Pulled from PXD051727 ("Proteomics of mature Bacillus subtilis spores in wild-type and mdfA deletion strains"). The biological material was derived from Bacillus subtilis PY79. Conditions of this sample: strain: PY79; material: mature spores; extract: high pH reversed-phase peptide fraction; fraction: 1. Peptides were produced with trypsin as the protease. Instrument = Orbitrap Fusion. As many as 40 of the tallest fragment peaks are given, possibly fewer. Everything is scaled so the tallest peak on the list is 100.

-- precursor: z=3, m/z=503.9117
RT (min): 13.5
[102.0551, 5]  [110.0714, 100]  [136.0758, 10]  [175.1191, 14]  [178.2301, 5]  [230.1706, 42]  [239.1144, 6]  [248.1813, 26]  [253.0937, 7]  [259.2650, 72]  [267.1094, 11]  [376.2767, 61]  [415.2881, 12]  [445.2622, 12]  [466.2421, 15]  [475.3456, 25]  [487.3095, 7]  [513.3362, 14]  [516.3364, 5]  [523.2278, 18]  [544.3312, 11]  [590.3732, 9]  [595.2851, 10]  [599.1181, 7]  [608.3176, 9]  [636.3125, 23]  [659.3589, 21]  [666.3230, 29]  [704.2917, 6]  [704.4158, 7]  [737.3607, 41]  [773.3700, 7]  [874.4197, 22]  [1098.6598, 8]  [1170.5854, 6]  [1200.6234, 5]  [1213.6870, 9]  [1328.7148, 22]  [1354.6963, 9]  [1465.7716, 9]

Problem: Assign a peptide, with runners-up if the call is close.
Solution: HEQGAIHAAEGYAR
Certainty: secure
Also possible: -

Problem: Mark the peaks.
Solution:
- 110.0714: Imm-H
- 737.3607: y7
- 666.3230: y6
- 636.3125: b6
- 874.4197: y8
- 523.2278: b5
- 466.2421: y4
- 175.1191: y1
- 267.1094: b2
- 595.2851: y5
- 136.0758: Imm-Y
- 608.3176: a6
- 773.3700: b7
- 239.1144: a2
- 102.0551: Imm-E

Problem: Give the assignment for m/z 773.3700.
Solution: m/z 773.3700: b7, the first 7 residues (HEQGAIH), charge 1+.

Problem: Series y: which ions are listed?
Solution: y1, y4, y5, y6, y7 and y8.